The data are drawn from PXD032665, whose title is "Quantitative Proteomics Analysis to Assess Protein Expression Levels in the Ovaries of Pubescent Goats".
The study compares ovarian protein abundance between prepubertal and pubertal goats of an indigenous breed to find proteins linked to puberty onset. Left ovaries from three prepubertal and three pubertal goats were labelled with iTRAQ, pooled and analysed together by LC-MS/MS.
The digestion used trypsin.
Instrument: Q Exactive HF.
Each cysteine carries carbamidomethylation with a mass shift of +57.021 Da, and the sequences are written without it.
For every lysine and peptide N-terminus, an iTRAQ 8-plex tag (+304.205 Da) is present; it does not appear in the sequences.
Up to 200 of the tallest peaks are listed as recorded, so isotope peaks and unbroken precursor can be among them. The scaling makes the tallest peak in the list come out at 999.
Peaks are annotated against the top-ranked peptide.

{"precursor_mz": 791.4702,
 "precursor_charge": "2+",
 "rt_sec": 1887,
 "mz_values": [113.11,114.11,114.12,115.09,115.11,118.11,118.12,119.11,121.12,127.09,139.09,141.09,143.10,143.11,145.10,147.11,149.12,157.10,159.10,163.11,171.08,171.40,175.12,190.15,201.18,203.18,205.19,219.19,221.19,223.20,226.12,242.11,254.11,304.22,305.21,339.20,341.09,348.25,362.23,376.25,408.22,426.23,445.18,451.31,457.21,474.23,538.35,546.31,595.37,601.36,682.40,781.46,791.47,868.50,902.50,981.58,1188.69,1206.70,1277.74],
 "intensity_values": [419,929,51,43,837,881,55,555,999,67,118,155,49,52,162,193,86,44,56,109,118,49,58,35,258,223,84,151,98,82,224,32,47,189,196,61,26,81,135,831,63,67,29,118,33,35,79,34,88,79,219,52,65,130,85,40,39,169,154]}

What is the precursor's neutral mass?
M = (m/z − 1.00728) × 2 = 1580.926 Da.

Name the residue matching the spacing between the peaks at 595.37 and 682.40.
The spacing of 87.03 matches serine (S), whose residue mass is 87.03.

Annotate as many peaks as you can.
* 451.31 = y1
* 538.35 = y2
* 595.37 = y3
* 682.40 = y4
* 781.46 = y5
* 868.50 = y6
* 981.58 = y7
* 1206.70 = y9
* 376.25 = b1
* 601.36 = b3
* 426.23 = y6-NH3^2+
* 546.31 = y8-H2O^2+
* 1188.69 = y9-H2O
* 348.25 = a1
* 791.47 = prec^2+
* 305.21 = whole tag
* 113.11 = reporter
* 114.11 = reporter
* 114.12 = reporter
* 115.11 = reporter
* 118.11 = reporter
* 118.12 = reporter
* 119.11 = reporter
* 121.12 = reporter

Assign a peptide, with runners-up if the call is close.
APQLSVSGSK
How sure: 0.99